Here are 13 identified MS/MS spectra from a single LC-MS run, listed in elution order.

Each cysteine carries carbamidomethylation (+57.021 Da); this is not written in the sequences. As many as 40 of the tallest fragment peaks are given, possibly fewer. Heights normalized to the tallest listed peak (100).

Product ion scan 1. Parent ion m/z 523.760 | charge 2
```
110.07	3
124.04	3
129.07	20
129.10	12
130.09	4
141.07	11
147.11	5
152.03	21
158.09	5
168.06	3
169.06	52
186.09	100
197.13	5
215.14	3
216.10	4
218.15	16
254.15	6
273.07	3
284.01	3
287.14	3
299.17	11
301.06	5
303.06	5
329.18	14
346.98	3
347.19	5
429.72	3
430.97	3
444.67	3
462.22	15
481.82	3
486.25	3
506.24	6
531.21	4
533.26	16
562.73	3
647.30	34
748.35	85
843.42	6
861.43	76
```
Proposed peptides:
* GQLTNADEAK 0.99
Matched peaks: y1 147.11; y2 218.15; y3 347.19; y4 462.22; y5 533.26; y6 647.30; y7 748.35; y8 861.43; b2 186.09; b3 299.17; y1-H2O 129.10; y1-NH3 130.09; y3-H2O 329.18; y8-H2O 843.42; y9-H2O++ 486.25; b2-NH3 169.06; a2 158.09; LT-H2O internal 197.13; LT internal 215.14; TN internal 216.10; TNA internal 287.14

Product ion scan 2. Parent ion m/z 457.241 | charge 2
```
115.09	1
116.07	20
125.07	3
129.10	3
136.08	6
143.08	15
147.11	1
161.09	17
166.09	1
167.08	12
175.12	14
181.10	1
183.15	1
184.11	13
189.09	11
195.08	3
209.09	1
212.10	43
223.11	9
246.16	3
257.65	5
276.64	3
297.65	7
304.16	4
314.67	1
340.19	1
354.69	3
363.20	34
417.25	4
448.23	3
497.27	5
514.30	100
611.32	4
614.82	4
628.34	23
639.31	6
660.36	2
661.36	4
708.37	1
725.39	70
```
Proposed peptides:
* STPNPLER 0.99
Matched peaks: y1 175.12; y2 304.16; y3 417.25; y4 514.30; y4++ 257.65; y5 628.34; y5++ 314.67; y6 725.39; y6++ 363.20; b2 189.09; y4-NH3 497.27; y5-NH3 611.32; y6-NH3 708.37; y6-NH3++ 354.69; a2 161.09; p-H2O++ 448.23; PN-CO internal 184.11; PN internal 212.10; PLE internal 340.19

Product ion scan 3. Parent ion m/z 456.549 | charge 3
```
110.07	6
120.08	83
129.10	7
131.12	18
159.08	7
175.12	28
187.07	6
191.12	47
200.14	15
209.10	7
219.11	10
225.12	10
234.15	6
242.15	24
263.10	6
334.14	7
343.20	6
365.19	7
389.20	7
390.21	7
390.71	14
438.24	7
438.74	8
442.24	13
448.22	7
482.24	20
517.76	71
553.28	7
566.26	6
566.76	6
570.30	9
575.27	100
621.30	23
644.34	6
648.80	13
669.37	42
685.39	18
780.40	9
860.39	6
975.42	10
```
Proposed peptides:
* AFDAGERPSFDR 0.99
Matched peaks: y1 175.12; y5 621.30; y6++ 389.20; y8++ 482.24; y9++ 517.76; y10++ 575.27; y11++ 648.80; b2 219.11; b3 334.14; y10-H2O++ 566.26; y10-NH3++ 566.76; a2 191.12; DA-CO internal 159.08; DA internal 187.07; FD internal 263.10; F immonium 120.08

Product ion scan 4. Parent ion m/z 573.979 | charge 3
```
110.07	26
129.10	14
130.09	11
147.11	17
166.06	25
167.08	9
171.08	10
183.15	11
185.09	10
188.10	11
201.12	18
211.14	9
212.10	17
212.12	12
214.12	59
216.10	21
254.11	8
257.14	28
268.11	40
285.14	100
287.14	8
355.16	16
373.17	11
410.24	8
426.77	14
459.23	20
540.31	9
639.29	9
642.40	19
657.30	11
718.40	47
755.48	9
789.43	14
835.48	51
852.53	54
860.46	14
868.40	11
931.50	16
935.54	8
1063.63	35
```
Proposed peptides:
* FHPSSTPNPLERPIK 0.90
Matched peaks: y1 147.11; y5 642.40; y6 755.48; y7 852.53; y7++ 426.77; y9 1063.63; y13++ 718.40; b2 285.14; b6 657.30; b8 868.40; y1-H2O 129.10; y1-NH3 130.09; b6-H2O 639.29; a2 257.14; p++ 860.46; PS-H2O internal 167.08; PL-CO internal 183.15; PS internal 185.09; PL internal 211.14; PN internal 212.10; PSST internal 373.17; H immonium 110.07

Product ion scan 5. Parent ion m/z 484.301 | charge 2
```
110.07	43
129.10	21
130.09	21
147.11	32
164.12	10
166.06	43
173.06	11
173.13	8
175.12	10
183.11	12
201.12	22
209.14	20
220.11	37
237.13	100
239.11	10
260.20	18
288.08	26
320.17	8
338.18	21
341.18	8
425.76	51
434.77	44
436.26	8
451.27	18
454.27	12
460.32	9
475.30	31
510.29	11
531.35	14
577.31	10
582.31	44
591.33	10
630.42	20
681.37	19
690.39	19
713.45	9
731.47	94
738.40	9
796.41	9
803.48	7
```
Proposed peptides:
* VHTVASLLK 0.99
Matched peaks: y1 147.11; y2 260.20; y4 460.32; y5 531.35; y6 630.42; y7 731.47; y8++ 434.77; b2 237.13; b3 338.18; y1-H2O 129.10; y1-NH3 130.09; y7-H2O 713.45; y8-H2O++ 425.76; b3-H2O 320.17; b6-H2O 577.31; b7-H2O 690.39; b8-H2O 803.48; a2 209.14; p-H2O++ 475.30; TV-CO internal 173.13; TV-H2O internal 183.11; TV internal 201.12; HT internal 239.11; H immonium 110.07

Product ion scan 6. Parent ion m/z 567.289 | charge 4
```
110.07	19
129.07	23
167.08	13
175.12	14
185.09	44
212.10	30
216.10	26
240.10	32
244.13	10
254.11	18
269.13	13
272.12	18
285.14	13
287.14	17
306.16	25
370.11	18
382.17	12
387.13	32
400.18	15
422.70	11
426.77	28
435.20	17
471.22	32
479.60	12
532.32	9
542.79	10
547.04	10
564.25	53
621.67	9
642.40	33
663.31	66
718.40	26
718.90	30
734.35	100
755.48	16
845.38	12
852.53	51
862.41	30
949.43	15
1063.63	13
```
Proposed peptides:
* EQM[+15.9949]AAFHPSSTPNPLERPIK 0.90
Matched peaks: y5 642.40; y6 755.48; y7 852.53; y7++ 426.77; y9 1063.63; y9++ 532.32; y13++ 718.40; b2-H2O 240.10; b3-H2O 387.13; PSS-H2O internal 254.11; PSS internal 272.12; STPN internal 400.18; H immonium 110.07; y13++ 13C 718.90

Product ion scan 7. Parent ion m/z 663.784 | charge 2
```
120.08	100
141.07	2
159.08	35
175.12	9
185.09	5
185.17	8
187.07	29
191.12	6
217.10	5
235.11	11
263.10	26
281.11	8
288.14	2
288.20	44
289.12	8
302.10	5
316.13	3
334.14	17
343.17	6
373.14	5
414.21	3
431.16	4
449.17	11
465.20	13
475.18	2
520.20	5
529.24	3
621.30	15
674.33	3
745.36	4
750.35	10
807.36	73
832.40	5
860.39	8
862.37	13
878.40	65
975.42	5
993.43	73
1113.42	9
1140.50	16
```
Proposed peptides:
* DAFDAGERPSFD 0.99
Matched peaks: y2 281.11; y4 465.20; y5 621.30; y6 750.35; y7 807.36; y8 878.40; y9 993.43; y10 1140.50; b2 187.07; b3 334.14; b4 449.17; b5 520.20; b8 862.37; y2-H2O 263.10; y8-H2O 860.39; y9-H2O 975.42; b3-H2O 316.13; b4-H2O 431.16; a2 159.08; PS internal 185.09; SF-H2O internal 217.10; SF internal 235.11; GER internal 343.17; DAGE internal 373.14; AGER internal 414.21; F immonium 120.08

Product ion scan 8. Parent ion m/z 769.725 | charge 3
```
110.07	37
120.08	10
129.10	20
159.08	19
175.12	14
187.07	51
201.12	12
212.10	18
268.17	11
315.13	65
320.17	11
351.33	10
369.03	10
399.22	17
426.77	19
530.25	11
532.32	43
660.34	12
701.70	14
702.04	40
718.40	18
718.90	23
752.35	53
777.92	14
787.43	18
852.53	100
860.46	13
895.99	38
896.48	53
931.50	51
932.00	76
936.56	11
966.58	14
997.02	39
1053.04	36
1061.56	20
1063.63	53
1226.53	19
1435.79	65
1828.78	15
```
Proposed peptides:
* GEQMAAFHPSSTPNPLERPIK 0.90
Matched peaks: y7 852.53; y7++ 426.77; y8 966.58; y9 1063.63; y9++ 532.32; y13 1435.79; y13++ 718.40; y15++ 860.46; y16++ 895.99; y17++ 931.50; y18++ 997.02; b2 187.07; b3 315.13; y1-H2O 129.10; y14-H2O++ 777.92; b12-H2O 1226.53; a2 159.08; PN internal 212.10; H immonium 110.07; F immonium 120.08; y13++ 13C 718.90; y16++ 13C 896.48; y17++ 13C 932.00

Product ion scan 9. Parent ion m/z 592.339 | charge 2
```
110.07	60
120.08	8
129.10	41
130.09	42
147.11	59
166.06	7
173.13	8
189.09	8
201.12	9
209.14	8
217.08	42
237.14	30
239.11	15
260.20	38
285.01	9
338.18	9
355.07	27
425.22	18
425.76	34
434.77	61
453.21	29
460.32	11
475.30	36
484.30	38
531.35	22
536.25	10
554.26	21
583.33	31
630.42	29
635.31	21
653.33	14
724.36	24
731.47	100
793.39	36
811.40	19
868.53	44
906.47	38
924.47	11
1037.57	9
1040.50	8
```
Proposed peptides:
* TDVHTVASLLK 0.99
Matched peaks: y1 147.11; y2 260.20; y4 460.32; y5 531.35; y6 630.42; y7 731.47; y8 868.53; y8++ 434.77; y9++ 484.30; b2 217.08; b4 453.21; b5 554.26; b6 653.33; b7 724.36; b8 811.40; b10 1037.57; y1-H2O 129.10; y1-NH3 130.09; y8-H2O++ 425.76; y9-H2O++ 475.30; b5-H2O 536.25; b6-H2O 635.31; b8-H2O 793.39; b9-H2O 906.47; a2 189.09; a4 425.22; p-H2O++ 583.33; TV-CO internal 173.13; TV internal 201.12; VH-CO internal 209.14; VH internal 237.14; HT internal 239.11; VHT internal 338.18; H immonium 110.07

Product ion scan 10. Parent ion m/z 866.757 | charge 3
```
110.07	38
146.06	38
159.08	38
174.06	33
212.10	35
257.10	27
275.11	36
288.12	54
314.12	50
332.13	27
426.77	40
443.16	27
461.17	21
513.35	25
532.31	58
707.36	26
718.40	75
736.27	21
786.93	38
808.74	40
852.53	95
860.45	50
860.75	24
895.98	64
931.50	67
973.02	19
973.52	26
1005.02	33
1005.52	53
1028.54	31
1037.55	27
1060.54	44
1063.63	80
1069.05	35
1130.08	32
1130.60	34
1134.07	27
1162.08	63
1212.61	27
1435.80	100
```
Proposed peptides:
* [+43.0058]-MTGEQM[+15.9949]AAFHPSSTPNPLERPIK 0.99
Matched peaks: y4 513.35; y7 852.53; y7++ 426.77; y9 1063.63; y9++ 532.31; y13 1435.80; y13++ 718.40; y14++ 786.93; y15++ 860.45; y16++ 895.98; y17++ 931.50; y18++ 1005.02; y19++ 1069.05; y21++ 1162.08; y22++ 1212.61; y22+++ 808.74; y18-CH4SO++ 973.02; y19-NH3++ 1060.54; y21-CH4SO++ 1130.08; p-H2O+++ 860.75; TG internal 159.08; PN internal 212.10; TGE internal 288.12; H immonium 110.07; y18-CH4SO++ 13C 973.52; y18++ 13C 1005.52

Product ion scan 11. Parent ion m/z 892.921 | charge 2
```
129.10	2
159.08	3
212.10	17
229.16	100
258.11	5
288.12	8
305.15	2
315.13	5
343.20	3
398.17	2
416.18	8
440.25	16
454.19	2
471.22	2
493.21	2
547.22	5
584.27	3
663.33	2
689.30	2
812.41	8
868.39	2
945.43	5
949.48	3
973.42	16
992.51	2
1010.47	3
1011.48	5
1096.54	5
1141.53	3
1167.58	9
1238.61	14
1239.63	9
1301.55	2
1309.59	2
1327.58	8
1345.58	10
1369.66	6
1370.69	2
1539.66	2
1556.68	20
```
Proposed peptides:
* TGEQMAAFHPSSTPNPL 0.99
Matched peaks: y2 229.16; y3 343.20; y4 440.25; y8 812.41; y9 949.48; y10 1096.54; y11 1167.58; y12 1238.61; y13 1369.66; b2 159.08; b3 288.12; b4 416.18; b5 547.22; b7 689.30; b9 973.42; b13 1345.58; b15 1556.68; b4-H2O 398.17; b13-H2O 1327.58; b15-NH3 1539.66; a9 945.43; PN internal 212.10; EQ internal 258.11; GEQ internal 315.13; PSSTPN internal 584.27

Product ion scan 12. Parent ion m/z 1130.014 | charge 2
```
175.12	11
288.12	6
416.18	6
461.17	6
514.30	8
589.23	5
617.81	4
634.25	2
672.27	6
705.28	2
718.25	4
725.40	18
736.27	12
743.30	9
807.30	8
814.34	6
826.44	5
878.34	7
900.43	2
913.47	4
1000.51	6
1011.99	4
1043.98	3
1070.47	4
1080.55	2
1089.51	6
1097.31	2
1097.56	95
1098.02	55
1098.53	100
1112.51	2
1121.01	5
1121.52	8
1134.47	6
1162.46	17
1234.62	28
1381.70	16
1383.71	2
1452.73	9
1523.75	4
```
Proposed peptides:
* [+42.0106]-MTGEQM[+15.9949]AAFHPSSTPNPLER 0.99
Matched peaks: y1 175.12; y4 514.30; y6 725.40; y7 826.44; y8 913.47; y9 1000.51; y10 1097.56; y11 1234.62; y11++ 617.81; y12 1381.70; y13 1452.73; y14 1523.75; b4 461.17; b5 589.23; b6 736.27; b7 807.30; b8 878.34; b10 1162.46; b6-CH4SO 672.27; b6-H2O 718.25; b7-CH4SO 743.30; b8-CH4SO 814.34; a10 1134.47; p-CH4SO++ 1098.02; p-H2O++ 1121.01; TGE internal 288.12; TGEQ internal 416.18; p-H2O++ 13C 1121.52

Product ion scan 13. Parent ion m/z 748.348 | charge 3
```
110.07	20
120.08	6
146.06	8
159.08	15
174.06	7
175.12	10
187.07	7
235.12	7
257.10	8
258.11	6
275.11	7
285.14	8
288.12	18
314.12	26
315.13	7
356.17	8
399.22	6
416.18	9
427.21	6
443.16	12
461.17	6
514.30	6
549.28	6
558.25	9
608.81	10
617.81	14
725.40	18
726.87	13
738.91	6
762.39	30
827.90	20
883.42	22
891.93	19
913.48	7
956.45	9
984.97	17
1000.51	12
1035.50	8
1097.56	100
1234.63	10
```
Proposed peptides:
* [+42.0106]-MTGEQMAAFHPSSTPNPLER 0.99
Matched peaks: y1 175.12; y4 514.30; y6 725.40; y8 913.48; y9 1000.51; y10 1097.56; y10++ 549.28; y11 1234.63; y11++ 617.81; y13++ 726.87; y14++ 762.39; y15++ 827.90; y16++ 891.93; y17++ 956.45; y18++ 984.97; y19++ 1035.50; b1 174.06; b2 275.11; b4 461.17; y11-H2O++ 608.81; y16-NH3++ 883.42; b2-H2O 257.10; b3-H2O 314.12; b4-H2O 443.16; a1 146.06; TG internal 159.08; GE internal 187.07; HP internal 235.12; EQ internal 258.11; FH internal 285.14; TGE internal 288.12; GEQ internal 315.13; AFH internal 356.17; TGEQ internal 416.18; AAFH internal 427.21; H immonium 110.07; F immonium 120.08

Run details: The analysed material came from Homo sapiens. The fragmentation method was HCD.